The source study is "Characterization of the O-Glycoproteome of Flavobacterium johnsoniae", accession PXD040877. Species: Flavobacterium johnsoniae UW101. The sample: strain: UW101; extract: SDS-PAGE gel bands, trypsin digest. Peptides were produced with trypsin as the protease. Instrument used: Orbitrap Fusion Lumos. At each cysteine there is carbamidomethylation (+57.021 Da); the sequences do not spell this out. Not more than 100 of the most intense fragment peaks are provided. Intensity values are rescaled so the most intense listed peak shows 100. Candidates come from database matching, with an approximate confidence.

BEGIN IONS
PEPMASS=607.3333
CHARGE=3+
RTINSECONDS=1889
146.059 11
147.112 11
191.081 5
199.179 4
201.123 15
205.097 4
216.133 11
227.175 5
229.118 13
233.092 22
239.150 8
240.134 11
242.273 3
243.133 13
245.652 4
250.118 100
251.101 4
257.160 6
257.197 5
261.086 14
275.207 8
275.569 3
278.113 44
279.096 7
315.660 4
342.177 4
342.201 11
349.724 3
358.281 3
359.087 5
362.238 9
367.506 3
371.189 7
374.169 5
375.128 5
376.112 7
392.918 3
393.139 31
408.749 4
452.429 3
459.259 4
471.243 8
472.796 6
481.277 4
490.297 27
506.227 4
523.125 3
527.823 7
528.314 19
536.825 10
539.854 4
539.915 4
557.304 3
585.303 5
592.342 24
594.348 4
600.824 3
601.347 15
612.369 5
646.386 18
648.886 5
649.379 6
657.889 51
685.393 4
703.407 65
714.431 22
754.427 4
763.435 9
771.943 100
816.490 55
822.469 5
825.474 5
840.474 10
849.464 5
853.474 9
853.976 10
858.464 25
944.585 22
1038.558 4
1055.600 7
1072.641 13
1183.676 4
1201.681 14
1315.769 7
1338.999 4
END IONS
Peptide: NYDILEQKLGGVGASKK [confident]
Chemical formula: C80H134N22O26
Intensity explained: 80%
Cleavages seen: 14 of 16
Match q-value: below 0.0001
Protein: Lipid-A-disaccharide synthase (Fjoh_1427, A5FK15)
Position in protein: 344-360
Matched peaks: y1 at 147.112 | IL-CO internal at 199.179 | DI-CO internal at 201.123 | SK internal at 216.133 | IL internal at 227.175 | DI internal at 229.118 | LE internal at 243.133 | y5++ at 245.652 | a2 at 250.118 | YD-CO internal at 251.101 | QK internal at 257.160 | y2-H2O at 257.197 | b2-NH3 at 261.086 | y2 at 275.207 | b2 at 278.113 | YD internal at 279.096 | DIL internal at 342.201 | y3 at 362.238 | LEQ internal at 371.189 | b3-H2O at 375.128 | b3-NH3 at 376.112 | b3 at 393.139 | y9++ at 408.749 | DILE internal at 471.243 | y10++ at 472.796 | y5 at 490.297 | b4 at 506.227 | y11-H2O++ at 527.823 | y11-NH3++ at 528.314 | y11++ at 536.825 | y12-H2O++ at 592.342 | y12++ at 601.347 | y7 at 646.386 | y13-H2O++ at 648.886 | y13-NH3++ at 649.379 | y13++ at 657.889 | y8-H2O at 685.393 | y8 at 703.407 | y14++ at 714.431 | y15-NH3++ at 763.435 | y15++ at 771.943 | y9 at 816.490 | y16++ at 853.474 | y16++ iso1 at 853.976 | y10 at 944.585 | y11 at 1072.641 | y12-H2O at 1183.676 | y12 at 1201.681